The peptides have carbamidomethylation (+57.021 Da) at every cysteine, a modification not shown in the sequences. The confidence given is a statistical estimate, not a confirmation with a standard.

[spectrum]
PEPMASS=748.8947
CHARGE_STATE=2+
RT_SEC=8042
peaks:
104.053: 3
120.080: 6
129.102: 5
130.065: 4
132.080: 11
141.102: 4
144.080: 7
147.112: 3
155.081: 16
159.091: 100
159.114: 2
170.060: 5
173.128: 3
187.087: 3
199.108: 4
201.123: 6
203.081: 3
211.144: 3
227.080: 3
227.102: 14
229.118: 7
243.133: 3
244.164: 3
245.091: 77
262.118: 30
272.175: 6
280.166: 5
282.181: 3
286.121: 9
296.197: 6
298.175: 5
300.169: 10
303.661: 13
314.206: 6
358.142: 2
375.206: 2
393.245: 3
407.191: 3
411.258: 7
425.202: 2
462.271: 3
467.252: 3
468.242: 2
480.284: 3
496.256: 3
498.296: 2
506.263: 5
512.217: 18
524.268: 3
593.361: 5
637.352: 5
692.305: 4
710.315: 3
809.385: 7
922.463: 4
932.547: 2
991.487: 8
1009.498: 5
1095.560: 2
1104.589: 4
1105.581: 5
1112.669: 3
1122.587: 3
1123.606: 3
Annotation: y2 +WG = 262.118 | y3 +L = 375.206 | b2 +PG = 155.081 | b3 +M = 286.121 | b5 +PE = 512.217 | b7 +PT = 710.315 | b8 +V = 809.385 | b9 +L = 922.463 | b10 +S = 1009.498 | b11 +L = 1122.587 | b7-H2O = 692.305 | b10-H2O = 991.487 | internal-TV-CO = 173.128 | internal-PT = 199.108 | internal-TV = 201.123 | internal-PE = 227.102 | internal-LW-CO = 272.175 | internal-PTV-H2O = 280.166 | internal-TVL-H2O = 296.197 | internal-PTV = 298.175 | internal-LW = 300.169 | internal-TVL = 314.206 | internal-MPE = 358.142 | internal-PTVL = 411.258 | internal-PEPT = 425.202 | internal-PEPTV = 524.268 | internal-PEPTVL = 637.352 | imm M = 104.053 | imm W = 159.091
Assignment: PGMPEPTVLSLLWG - near certain
PTMs: none | Monoisotopic mass: 1495.7745 Da | Explained intensity: 58% | Bond coverage: 9 of 13 | Protein match: Mitochondrial import receptor subunit TOM7 homolog (TOMM7, Q9P0U1) | Taxon: Homo sapiens | Termini: one end was not made by the enzyme | Order taken from the database: P1-G2, P4-E5, P6-T7, W13-G14

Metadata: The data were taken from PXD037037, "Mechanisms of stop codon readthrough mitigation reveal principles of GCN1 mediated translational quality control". Organisms in this study: Caenorhabditis elegans and Homo sapiens. For digestion, trypsin was used. How were the spectra acquired? On Q Exactive HF, using HCD.